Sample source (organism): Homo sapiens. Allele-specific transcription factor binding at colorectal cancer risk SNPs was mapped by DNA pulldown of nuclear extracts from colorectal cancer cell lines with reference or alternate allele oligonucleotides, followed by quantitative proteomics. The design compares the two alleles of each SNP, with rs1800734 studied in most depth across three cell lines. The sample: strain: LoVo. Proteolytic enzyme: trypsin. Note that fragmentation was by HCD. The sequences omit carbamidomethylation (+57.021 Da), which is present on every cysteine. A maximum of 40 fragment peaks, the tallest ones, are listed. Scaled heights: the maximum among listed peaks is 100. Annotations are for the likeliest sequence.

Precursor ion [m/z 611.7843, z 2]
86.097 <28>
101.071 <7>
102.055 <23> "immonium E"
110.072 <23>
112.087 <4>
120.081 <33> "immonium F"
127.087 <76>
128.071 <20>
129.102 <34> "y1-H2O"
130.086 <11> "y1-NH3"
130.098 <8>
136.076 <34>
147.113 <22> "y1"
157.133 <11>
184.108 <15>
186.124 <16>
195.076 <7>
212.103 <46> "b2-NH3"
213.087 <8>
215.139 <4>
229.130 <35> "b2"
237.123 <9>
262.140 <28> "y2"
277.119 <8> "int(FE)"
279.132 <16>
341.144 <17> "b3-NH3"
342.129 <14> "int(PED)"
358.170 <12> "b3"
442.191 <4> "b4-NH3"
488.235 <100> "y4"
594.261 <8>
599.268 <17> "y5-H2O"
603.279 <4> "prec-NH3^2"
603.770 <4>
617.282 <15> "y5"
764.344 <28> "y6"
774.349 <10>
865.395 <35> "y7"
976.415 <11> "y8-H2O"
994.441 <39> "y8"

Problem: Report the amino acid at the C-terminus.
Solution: K (lysine).

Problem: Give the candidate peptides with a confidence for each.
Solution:
1. [Carbamyl]-GKETFEPEDK (confidence 99%)

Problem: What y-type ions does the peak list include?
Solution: y1, y2, y4, y5, y6, y7 and y8.

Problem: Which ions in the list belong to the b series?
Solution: b2 and b3.

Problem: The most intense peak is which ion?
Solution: The ion y4 accounts for m/z 488.235: the last 4 residues (PEDK), charge 1+.

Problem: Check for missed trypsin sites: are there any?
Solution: The sequence shows 1: after K2.